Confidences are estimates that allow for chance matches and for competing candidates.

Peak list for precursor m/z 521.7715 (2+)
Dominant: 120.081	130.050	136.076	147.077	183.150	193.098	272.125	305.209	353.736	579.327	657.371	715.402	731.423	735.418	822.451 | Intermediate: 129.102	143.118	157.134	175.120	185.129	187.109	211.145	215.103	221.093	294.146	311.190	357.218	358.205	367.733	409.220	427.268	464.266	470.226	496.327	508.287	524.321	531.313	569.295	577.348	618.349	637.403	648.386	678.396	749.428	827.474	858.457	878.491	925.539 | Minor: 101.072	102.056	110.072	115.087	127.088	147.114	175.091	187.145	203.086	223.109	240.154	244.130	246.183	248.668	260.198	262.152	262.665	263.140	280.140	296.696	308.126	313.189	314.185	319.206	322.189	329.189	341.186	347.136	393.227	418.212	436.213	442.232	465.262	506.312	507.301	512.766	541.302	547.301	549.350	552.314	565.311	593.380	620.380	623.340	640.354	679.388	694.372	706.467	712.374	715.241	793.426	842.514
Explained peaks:
175.12,y1
262.15,y2
409.22,y3
508.29,y4
579.33,y5
678.40,y6
735.42,y7
822.45,y8
221.09,b2
308.13,b3
347.14,b4-H2O
193.10,a2
512.77,precursor-H2O(2+)
244.13,SGV internal
120.08,immonium F
136.08,immonium Y
Plausible peptides:
1. GYSGVAVFSR [near certain]
Theoretical neutral mass: 1041.5243 Da; Intensity explained: 26%; Cleavages seen: 8 of 9; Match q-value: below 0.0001; From protein: Exodeoxyribonuclease III (xth, Q726D2); Species: Nitratidesulfovibrio vulgaris; Observed mass: 1041.528 Da
Probably mixed in: IGKQPIPIPSGVEVK [z=3] - y1 147.11, y2 246.18, b4 427.27, b5 524.32, y5 531.31, y6 618.35, b6 637.40, y7 715.40, y9 925.54

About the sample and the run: The study's record names Nitratidesulfovibrio vulgaris str. Hildenborough and Methanococcus maripaludis S2. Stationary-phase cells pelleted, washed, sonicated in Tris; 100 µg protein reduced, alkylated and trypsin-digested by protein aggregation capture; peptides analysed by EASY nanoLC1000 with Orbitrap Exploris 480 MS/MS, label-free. The sample: material: whole cells; medium: CCMA medium, anaerobic, 37 °C; time: stationary phase. The proteins underwent trypsin digestion. How were the spectra acquired? On Orbitrap Exploris 480, using HCD.